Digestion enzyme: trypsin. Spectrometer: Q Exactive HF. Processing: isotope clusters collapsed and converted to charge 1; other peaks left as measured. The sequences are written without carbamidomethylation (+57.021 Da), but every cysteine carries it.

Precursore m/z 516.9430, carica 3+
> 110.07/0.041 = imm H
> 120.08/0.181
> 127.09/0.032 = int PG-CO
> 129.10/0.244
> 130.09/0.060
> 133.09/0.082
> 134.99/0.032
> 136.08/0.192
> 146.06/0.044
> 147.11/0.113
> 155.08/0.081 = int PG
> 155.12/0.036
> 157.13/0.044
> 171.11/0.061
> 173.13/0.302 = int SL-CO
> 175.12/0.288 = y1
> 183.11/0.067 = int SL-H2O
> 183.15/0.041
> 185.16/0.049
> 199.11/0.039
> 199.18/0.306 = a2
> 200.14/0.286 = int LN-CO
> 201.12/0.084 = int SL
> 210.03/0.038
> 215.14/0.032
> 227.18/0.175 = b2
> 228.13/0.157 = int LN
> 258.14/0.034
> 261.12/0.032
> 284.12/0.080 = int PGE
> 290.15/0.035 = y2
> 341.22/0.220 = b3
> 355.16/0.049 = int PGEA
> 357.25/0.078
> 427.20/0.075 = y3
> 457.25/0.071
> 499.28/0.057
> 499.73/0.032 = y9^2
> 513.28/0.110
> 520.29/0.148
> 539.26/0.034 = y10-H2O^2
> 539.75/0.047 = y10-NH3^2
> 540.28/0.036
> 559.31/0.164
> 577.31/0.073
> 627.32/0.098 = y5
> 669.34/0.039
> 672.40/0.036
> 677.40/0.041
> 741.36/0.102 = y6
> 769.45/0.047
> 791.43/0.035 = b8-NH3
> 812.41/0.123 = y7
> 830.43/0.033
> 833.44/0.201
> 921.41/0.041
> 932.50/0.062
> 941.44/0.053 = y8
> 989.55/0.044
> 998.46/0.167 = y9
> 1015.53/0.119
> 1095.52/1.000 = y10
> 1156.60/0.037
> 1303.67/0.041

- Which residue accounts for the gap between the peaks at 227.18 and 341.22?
  Difference 114.04, in line with asparagine (N) (residue mass 114.04).

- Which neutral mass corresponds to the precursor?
  1547.807 Da, found by subtracting 1.00728 from the m/z and multiplying the difference by 3.

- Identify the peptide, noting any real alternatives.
  ILNIPGEANSLHDR
Match probability: 99%

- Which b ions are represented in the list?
  b2 and b3.

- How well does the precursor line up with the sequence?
  The error is +1.0 ppm, given a calculated m/z of 516.9425.

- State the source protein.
  Uncharacterized protein YGR117C (YGR117C, P53270, Saccharomyces cerevisiae), residues 431 to 444.